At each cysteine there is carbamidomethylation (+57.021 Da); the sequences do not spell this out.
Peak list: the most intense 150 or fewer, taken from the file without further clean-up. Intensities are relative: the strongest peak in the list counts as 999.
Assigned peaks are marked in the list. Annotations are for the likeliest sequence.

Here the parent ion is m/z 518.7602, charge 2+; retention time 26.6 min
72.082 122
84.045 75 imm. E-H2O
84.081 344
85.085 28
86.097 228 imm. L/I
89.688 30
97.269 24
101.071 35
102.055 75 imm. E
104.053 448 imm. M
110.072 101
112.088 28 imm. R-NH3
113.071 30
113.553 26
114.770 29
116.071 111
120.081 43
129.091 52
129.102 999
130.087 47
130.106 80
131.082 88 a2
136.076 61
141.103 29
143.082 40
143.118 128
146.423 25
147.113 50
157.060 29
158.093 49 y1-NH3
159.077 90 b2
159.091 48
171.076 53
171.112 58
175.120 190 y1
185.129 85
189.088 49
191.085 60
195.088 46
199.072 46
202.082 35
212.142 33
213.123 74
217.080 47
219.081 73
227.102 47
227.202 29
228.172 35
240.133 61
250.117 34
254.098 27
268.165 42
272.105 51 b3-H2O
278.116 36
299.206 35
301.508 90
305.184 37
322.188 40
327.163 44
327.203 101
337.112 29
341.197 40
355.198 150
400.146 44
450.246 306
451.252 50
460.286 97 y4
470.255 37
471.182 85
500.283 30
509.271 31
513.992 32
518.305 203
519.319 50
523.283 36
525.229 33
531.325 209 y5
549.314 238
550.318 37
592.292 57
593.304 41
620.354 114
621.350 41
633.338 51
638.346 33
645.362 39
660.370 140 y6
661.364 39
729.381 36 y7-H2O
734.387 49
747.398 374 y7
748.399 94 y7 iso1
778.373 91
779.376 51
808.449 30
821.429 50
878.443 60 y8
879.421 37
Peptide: ASMSEATLAR, probability 0.99
Mods: none | Precursor mass error: +3.8 ppm | Explained intensity: 28% | Cleavages seen: 6 of 9 | Taxon: Streptomyces peucetius | Precursor neutral mass: 1035.506 Da

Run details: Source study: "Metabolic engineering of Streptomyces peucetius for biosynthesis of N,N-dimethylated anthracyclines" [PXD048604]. The sample material stems from Streptomyces peucetius subsp. caesius. Enzyme: trypsin. Spectra from Q Exactive HF, fragmentation method HCD.